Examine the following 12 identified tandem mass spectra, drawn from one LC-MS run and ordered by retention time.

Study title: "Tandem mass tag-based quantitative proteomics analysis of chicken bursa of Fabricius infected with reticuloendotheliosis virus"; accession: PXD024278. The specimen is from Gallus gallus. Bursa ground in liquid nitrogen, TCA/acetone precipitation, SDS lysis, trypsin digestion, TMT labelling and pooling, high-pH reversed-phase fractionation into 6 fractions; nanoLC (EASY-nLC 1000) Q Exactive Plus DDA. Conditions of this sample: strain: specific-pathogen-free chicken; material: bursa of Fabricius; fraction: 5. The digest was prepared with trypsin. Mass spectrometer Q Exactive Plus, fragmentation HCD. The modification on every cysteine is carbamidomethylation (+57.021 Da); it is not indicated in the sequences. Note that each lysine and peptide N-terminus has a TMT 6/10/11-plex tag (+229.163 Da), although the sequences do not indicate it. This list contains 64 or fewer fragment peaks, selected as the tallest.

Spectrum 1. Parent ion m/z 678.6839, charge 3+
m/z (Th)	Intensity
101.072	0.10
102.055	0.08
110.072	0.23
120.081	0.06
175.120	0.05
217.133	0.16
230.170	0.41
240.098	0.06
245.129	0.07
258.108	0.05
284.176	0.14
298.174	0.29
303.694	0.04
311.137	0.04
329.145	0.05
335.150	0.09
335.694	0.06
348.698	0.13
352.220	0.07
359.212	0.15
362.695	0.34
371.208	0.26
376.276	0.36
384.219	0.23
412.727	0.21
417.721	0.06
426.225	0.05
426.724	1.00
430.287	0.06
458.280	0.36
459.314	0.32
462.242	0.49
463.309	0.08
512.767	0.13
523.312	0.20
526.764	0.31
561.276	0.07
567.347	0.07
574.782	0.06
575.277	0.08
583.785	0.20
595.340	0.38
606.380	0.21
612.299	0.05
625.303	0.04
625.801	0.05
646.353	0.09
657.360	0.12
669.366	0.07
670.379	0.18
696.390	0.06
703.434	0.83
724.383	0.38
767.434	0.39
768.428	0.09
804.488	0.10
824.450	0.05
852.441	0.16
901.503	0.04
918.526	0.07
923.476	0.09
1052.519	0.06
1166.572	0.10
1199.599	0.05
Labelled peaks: 376.276 = y1, 523.312 = y2, 670.379 = y3, 335.694 = y3^2+, 767.434 = y4, 384.219 = y4^2+, 359.212 = b1, 458.280 = b2, 595.340 = b3, 298.174 = b3^2+, 724.383 = b4, 362.695 = b4^2+, 852.441 = b5, 426.724 = b5^2+, 923.476 = b6, 462.242 = b6^2+, 1052.519 = b7, 526.764 = b7^2+, 1166.572 = b8, 583.785 = b8^2+, 459.314 = y2-64, 606.380 = y3-64, 303.694 = y3-64^2+, 703.434 = y4-64, 352.220 = y4-64^2+, 918.526 = y6-64, 417.721 = b5-18^2+, 574.782 = b8-18^2+, 575.277 = b8-17^2+, 625.303 = b9-18^2+, 625.801 = b9-17^2+, 430.287 = a2, 567.347 = a3, 696.390 = a4, 824.450 = a5, 217.133 = int. PF-28, 240.098 = int. EQ-18, 245.129 = int. PF, 258.108 = int. EQ, 311.137 = int. EQA-18, 329.145 = int. EQA, 101.072 = immonium Q, 102.055 = immonium E, 110.072 = immonium H, 120.081 = immonium F, 230.170 = intact tag
Call: EVHEQAENTPFM(ox)K
Match probability: 0.99

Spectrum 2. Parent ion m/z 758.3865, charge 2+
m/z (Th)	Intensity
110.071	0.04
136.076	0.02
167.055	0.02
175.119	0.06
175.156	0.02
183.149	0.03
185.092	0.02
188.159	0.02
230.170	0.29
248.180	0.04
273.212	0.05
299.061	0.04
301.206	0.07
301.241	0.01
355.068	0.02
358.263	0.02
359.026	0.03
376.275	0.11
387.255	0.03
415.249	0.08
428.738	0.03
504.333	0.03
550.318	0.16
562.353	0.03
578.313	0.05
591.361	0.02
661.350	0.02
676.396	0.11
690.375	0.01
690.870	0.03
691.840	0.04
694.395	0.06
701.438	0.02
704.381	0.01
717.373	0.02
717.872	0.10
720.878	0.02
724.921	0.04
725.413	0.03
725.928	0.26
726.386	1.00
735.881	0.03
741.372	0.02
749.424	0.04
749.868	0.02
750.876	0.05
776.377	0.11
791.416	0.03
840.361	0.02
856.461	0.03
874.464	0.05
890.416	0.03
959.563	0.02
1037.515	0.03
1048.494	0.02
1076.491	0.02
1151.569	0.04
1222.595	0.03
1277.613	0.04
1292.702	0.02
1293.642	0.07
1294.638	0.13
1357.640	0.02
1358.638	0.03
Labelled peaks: 376.275 = y1, 562.353 = y2, 676.396 = y3, 791.416 = y4, 301.206 = b1, 415.249 = b2, 578.313 = b3, 358.263 = y1-18, 874.464 = y5-64, 1151.569 = y7-64, 661.350 = b4-64, 776.377 = b5-64, 890.416 = b6-64, 1076.491 = b7-64, 273.212 = a1, 387.255 = a2, 550.318 = a3, 726.386 = p-64^2+, 749.868 = p-17^2+, 136.076 = immonium Y, 230.170 = intact tag
Call: ANYM(ox)DNWK
Match probability: 0.99

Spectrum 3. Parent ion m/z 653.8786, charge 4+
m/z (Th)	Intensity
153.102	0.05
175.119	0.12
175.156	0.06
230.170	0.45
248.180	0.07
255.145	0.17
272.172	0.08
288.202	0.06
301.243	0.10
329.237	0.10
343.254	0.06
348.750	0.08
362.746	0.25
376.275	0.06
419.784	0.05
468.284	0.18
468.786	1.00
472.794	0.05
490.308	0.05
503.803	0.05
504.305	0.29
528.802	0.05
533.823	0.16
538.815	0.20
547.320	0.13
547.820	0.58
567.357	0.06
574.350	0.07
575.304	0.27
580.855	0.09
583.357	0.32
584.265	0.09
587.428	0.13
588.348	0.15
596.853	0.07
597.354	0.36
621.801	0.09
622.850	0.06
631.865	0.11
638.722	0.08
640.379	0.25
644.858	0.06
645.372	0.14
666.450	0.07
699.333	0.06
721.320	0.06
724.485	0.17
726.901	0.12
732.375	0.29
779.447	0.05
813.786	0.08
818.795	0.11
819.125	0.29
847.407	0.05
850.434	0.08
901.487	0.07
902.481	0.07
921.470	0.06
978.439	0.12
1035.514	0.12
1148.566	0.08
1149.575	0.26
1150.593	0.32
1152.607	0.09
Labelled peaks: 175.119 = y1, 272.172 = y2, 699.333 = y7, 528.802 = y8^2+, 726.901 = y12^2+, 343.254 = b1, 580.855 = b9^2+, 638.722 = b14^3+, 255.145 = y2-17, 666.450 = b4-17, 230.170 = intact tag
Call: LLARPPGPEPAVEKPEGSGPR
Match probability: 0.90

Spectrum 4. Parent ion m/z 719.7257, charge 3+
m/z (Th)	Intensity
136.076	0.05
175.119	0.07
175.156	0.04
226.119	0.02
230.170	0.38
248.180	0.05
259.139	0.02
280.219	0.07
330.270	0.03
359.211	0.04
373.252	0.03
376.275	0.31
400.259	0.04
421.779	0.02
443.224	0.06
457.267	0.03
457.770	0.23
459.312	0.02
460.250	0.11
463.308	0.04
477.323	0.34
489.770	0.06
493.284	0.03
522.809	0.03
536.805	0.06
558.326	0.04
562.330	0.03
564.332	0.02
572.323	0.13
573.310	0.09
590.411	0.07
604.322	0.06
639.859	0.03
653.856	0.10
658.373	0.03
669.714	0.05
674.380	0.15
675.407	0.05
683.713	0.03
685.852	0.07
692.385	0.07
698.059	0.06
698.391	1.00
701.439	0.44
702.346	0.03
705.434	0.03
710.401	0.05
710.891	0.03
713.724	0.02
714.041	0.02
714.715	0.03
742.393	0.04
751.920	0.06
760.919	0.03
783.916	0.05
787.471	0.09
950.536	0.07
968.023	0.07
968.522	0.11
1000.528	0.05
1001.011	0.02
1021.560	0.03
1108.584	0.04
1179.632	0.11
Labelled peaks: 175.119 = y1, 460.250 = y4, 674.380 = y6, 787.471 = y7, 950.536 = y8, 1021.560 = y9, 1108.584 = y10, 1179.632 = y11, 489.770 = b4^2+, 604.322 = b7^2+, 685.852 = b8^2+, 742.393 = b9^2+, 259.139 = y2-17, 443.224 = y4-17, 783.916 = b10-18^2+, 698.391 = p-64^3+, 713.724 = p-18^3+, 714.041 = p-17^3+, 136.076 = immonium Y, 230.170 = intact tag
Call: KM(ox)EDASAYLTLPSTR
Match probability: 0.99

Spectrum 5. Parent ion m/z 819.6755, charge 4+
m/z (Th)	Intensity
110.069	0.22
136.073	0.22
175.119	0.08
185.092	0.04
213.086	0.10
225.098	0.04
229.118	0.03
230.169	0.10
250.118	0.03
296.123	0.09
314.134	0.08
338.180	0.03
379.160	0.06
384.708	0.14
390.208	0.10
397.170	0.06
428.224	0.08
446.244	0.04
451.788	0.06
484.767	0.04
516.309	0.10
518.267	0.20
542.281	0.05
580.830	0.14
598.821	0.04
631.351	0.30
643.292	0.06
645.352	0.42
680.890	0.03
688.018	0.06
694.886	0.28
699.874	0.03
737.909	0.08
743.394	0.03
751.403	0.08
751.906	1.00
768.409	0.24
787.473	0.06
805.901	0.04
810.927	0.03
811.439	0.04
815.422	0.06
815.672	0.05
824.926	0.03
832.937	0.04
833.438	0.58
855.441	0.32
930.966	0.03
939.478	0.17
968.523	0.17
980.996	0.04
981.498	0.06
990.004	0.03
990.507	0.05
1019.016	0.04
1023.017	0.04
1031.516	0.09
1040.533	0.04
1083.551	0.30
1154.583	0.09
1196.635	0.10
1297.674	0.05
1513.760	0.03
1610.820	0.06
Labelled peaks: 175.119 = y1, 390.208 = y3, 518.267 = y4, 631.351 = y5, 768.409 = y6, 384.708 = y6^2+, 855.441 = y7, 428.224 = y7^2+, 968.523 = y8, 484.767 = y8^2+, 1083.551 = y9, 542.281 = y9^2+, 1196.635 = y10, 598.821 = y10^2+, 1297.674 = y11, 699.874 = y12^2+, 1513.760 = y13, 1610.820 = y14, 805.901 = y14^2+, 446.244 = b2, 451.788 = b4^2+, 516.309 = b5^2+, 580.830 = b6^2+, 645.352 = b7^2+, 694.886 = b8^2+, 751.906 = b9^2+, 833.438 = b10^2+, 939.478 = b12^2+, 990.004 = b13^2+, 1040.533 = b14^2+, 1154.583 = b16^2+, 743.394 = b9-17^2+, 824.926 = b10-17^2+, 930.966 = b12-17^2+, 980.996 = b13-18^2+, 1031.516 = b14-18^2+, 815.422 = p-17^4+, 185.092 = int. PD-28, 213.086 = int. PD, 225.098 = int. SH, 229.118 = int. EV, 296.123 = int. PDT-18, 314.134 = int. PDT, 338.180 = int. LSH, 643.292 = int. PDTTID, 110.069 = immonium H, 136.073 = immonium Y, 230.169 = intact tag, 815.672 = p-17^4+ iso1, 981.498 = b13-18^2+ iso1, 990.507 = b13^2+ iso1
Call: SEVKEEEVNYPDTTIDLSHLQSQR
Match probability: 0.99

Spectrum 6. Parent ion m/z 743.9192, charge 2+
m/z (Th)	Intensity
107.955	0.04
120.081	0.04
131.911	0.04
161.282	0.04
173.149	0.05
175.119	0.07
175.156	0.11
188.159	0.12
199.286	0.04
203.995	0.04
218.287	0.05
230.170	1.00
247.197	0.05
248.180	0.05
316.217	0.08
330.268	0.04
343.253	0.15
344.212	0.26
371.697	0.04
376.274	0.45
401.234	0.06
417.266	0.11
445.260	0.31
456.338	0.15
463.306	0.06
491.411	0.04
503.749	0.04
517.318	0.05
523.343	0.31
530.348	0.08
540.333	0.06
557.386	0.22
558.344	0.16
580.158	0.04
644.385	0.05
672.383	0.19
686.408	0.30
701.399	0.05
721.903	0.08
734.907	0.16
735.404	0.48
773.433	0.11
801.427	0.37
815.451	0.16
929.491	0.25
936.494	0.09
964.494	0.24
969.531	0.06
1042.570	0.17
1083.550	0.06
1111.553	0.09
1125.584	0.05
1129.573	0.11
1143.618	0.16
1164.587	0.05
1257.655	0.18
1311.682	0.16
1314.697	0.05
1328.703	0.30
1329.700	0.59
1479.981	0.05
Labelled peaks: 376.274 = y1, 523.343 = y2, 686.408 = y3, 815.451 = y4, 929.491 = y5, 1042.570 = y6, 1143.618 = y7, 344.212 = b1, 445.260 = b2, 558.344 = b3, 672.383 = b4, 801.427 = b5, 964.494 = b6, 1111.553 = b7, 540.333 = b3-18, 316.217 = a1, 417.266 = a2, 530.348 = a3, 773.433 = a5, 936.494 = a6, 734.907 = p-18^2+, 735.404 = p-17^2+, 120.081 = immonium F, 230.170 = intact tag
Call: NTLNEYFK
Match probability: 0.99

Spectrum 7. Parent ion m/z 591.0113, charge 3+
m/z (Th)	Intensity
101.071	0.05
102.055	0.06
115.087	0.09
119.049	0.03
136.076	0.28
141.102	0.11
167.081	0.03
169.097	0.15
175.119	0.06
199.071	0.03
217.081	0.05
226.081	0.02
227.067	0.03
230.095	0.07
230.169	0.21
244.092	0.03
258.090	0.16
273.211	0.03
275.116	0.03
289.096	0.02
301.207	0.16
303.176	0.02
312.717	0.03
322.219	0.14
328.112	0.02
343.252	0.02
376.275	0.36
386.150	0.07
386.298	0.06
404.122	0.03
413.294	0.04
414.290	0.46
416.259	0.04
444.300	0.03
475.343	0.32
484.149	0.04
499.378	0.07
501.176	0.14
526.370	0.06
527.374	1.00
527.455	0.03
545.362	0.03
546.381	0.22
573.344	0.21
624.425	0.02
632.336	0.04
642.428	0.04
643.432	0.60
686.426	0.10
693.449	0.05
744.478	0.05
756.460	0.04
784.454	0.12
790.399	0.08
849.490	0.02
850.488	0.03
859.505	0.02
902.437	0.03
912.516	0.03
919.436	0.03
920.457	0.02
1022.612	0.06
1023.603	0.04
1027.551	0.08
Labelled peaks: 376.275 = y1, 475.343 = y2, 546.381 = y3, 643.432 = y4, 322.219 = y4^2+, 744.478 = y5, 859.505 = y6, 301.207 = b1, 414.290 = b2, 527.374 = b3, 624.425 = b4, 784.454 = b5, 912.516 = b6, 1027.551 = b7, 273.211 = a1, 386.298 = a2, 499.378 = a3, 756.460 = a5, 141.102 = int. PA-28, 169.097 = int. PA, 199.071 = int. DT-18, 217.081 = int. DT, 230.095 = int. PC-28, 244.092 = int. QD, 258.090 = int. PC, 289.096 = int. CQ, 386.150 = int. PCQ, 404.122 = int. CQD, 501.176 = int. PCQD, 101.071 = immonium Q, 230.169 = intact tag
Call: AILPCQDTPAVK
Match probability: 0.99
Apparently also in the isolation window: ITEIYEGTSEIQR (3+), giving 175.119 = y1, 303.176 = y2, 416.259 = y3, 444.300 = b2, 573.344 = b3, 632.336 = y5, 686.426 = b4, 790.399 = y7, 849.490 = b5

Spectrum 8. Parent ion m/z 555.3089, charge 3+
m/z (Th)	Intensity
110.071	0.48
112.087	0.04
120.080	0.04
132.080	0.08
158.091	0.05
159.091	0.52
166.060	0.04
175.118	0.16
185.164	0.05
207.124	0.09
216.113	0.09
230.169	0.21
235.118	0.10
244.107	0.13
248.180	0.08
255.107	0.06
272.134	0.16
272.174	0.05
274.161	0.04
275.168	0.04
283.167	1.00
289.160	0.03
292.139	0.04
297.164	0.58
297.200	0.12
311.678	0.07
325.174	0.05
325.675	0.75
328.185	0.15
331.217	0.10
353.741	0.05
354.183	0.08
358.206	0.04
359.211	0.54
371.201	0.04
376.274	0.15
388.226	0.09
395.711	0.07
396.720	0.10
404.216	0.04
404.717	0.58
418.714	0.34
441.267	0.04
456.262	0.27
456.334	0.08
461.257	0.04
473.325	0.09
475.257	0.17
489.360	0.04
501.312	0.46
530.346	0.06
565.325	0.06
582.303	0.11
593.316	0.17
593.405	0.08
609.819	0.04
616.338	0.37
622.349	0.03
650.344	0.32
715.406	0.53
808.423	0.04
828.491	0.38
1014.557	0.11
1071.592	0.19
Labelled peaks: 175.118 = y1, 289.160 = y2, 388.226 = y3, 501.312 = y4, 616.338 = y5, 715.406 = y6, 358.206 = y6^2+, 828.491 = y7, 1071.592 = y9, 359.211 = b1, 456.262 = b2, 593.316 = b3, 297.164 = b3^2+, 650.344 = b4, 325.675 = b4^2+, 418.714 = b5^2+, 475.257 = b6^2+, 582.303 = b8^2+, 158.091 = y1-17, 272.134 = y2-17, 371.201 = y3-17, 331.217 = a1, 565.325 = a3, 622.349 = a4, 207.124 = int. PH-28, 216.113 = int. GW-28, 235.118 = int. PH, 244.107 = int. GW, 292.139 = int. PHG, 328.185 = int. LVD, 441.267 = int. LVDL, 110.071 = immonium H, 112.087 = immonium R-17, 159.091 = immonium W, 230.169 = intact tag
Call: EPHGWLVDLVNR
Match probability: 0.99

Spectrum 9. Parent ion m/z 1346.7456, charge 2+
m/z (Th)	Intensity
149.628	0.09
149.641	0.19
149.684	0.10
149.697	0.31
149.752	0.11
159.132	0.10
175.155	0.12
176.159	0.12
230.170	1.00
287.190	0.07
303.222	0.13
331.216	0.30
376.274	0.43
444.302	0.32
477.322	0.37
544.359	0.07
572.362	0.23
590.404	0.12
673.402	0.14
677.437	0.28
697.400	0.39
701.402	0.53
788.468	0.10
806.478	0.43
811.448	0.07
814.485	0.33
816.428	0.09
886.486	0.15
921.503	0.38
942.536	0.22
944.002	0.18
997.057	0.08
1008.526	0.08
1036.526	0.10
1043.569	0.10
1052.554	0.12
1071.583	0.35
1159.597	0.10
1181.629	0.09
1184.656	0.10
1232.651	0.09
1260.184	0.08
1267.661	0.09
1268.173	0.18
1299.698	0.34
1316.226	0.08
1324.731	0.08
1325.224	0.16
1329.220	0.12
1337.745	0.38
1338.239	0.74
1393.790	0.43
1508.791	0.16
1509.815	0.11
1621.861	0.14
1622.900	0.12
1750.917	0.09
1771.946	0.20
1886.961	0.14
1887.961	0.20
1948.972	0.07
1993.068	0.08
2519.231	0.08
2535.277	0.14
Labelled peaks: 376.274 = y1, 477.322 = y2, 590.404 = y3, 677.437 = y4, 806.478 = y5, 921.503 = y6, 1036.526 = y7, 1393.790 = y8, 697.400 = y8^2+, 1508.791 = y9, 811.448 = y10^2+, 1750.917 = y11, 1181.629 = y16^2+, 331.216 = b1, 444.302 = b2, 572.362 = b3, 701.402 = b4, 814.485 = b5, 942.536 = b6, 1071.583 = b7, 1184.656 = b8, 1299.698 = b9, 1771.946 = b11, 886.486 = b11^2+, 944.002 = b12^2+, 1008.526 = b13^2+, 788.468 = y5-18, 1052.554 = y14-17^2+, 303.222 = a1, 544.359 = a3, 673.402 = a4, 1337.745 = p-18^2+, 1338.239 = p-17^2+, 230.170 = intact tag
Call: TLQELQELDKDDESLTK
Match probability: 0.99

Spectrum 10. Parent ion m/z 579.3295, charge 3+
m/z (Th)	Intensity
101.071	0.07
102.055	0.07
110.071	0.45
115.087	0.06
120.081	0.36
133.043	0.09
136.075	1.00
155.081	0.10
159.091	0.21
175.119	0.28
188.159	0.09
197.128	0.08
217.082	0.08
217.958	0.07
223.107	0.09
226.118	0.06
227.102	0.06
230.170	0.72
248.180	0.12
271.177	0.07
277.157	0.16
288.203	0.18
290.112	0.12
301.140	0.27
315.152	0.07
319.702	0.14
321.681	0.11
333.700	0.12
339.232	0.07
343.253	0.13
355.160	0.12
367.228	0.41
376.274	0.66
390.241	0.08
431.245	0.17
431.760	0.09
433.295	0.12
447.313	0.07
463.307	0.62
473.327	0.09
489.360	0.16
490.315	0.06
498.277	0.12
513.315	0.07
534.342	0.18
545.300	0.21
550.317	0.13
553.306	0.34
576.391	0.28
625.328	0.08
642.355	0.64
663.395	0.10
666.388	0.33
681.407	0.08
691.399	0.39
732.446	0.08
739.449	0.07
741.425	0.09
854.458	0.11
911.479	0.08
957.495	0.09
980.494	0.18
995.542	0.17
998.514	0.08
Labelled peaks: 175.119 = y1, 288.203 = y2, 545.300 = y5, 642.355 = y6, 321.681 = y6^2+, 741.425 = y7, 957.495 = y9, 367.228 = b1, 553.306 = b2, 277.157 = b2^2+, 666.388 = b3, 333.700 = b3^2+, 390.241 = b4^2+, 995.542 = b6, 498.277 = b6^2+, 271.177 = y2-17, 625.328 = y6-17, 431.760 = b5-18^2+, 339.232 = a1, 226.118 = int. PGA, 355.160 = int. PGAE, 102.055 = immonium E, 110.071 = immonium H, 159.091 = immonium W, 230.170 = intact tag
Call: HWLLTDVPGAELR
Match probability: 0.99

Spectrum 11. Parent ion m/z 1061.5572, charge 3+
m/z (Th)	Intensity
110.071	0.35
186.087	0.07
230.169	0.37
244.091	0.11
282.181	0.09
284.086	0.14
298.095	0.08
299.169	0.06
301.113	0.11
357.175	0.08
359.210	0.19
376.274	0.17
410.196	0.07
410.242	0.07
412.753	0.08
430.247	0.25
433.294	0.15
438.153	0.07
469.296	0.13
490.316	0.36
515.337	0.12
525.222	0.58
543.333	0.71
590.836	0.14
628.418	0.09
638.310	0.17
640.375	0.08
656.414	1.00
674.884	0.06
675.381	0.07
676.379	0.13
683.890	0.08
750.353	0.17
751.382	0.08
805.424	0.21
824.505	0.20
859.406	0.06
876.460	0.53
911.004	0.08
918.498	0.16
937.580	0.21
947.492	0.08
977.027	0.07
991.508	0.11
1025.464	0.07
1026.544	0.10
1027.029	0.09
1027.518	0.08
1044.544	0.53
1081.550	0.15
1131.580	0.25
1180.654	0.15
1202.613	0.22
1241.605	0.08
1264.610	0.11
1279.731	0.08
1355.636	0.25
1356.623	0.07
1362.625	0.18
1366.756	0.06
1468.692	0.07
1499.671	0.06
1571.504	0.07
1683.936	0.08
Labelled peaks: 376.274 = y1, 490.316 = y2, 876.460 = y6, 947.492 = y7, 1044.544 = y8, 1131.580 = y9, 1202.613 = y10, 1362.625 = y11, 750.353 = y12^2+, 859.406 = y14^2+, 359.210 = b1, 430.247 = b2, 543.333 = b3, 656.414 = b4, 824.505 = b6, 937.580 = b7, 1180.654 = b9, 1279.731 = b10, 1366.756 = b11, 1683.936 = b14, 911.004 = b15^2+, 1026.544 = b17^2+, 1027.518 = y8-17, 515.337 = a3, 628.418 = a4, 244.091 = int. QD, 282.181 = int. LPA, 298.095 = int. HC, 357.175 = int. LQD, 110.071 = immonium H, 230.169 = intact tag
Call: EALLPALQDVSVAFHCASPAPSSDNK
Match probability: 0.99

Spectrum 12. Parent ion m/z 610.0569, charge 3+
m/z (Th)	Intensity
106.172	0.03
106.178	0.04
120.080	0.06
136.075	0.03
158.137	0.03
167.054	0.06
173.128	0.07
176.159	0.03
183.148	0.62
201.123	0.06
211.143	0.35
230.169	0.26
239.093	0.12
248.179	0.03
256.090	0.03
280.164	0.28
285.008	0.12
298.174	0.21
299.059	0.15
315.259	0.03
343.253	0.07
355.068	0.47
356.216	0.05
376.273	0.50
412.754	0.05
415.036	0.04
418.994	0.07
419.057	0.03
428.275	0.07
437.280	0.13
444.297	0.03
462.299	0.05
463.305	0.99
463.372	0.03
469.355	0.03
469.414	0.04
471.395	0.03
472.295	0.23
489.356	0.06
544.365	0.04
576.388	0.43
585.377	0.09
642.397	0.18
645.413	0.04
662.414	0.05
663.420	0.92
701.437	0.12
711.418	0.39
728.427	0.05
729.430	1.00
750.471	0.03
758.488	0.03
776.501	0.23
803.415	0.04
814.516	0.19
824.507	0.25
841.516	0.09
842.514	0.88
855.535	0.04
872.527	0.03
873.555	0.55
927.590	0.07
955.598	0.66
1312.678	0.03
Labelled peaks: 376.273 = y1, 463.305 = y2, 576.388 = y3, 663.420 = y4, 776.501 = y5, 873.555 = y6, 437.280 = y6^2+, 343.253 = b1, 472.295 = b2, 585.377 = b3, 642.397 = b4, 729.430 = b5, 842.514 = b6, 955.598 = b7, 645.413 = y4-18, 758.488 = y5-18, 428.275 = y6-18^2+, 711.418 = b5-18, 824.507 = b6-18, 315.259 = a1, 444.297 = a2, 701.437 = a5, 814.516 = a6, 173.128 = int. SL-28, 183.148 = int. LP-28, 201.123 = int. SL, 211.143 = int. LP, 280.164 = int. PLS-18, 298.174 = int. PLS, 230.169 = intact tag
Call: LELGSLLPLSLSK
Match probability: 0.99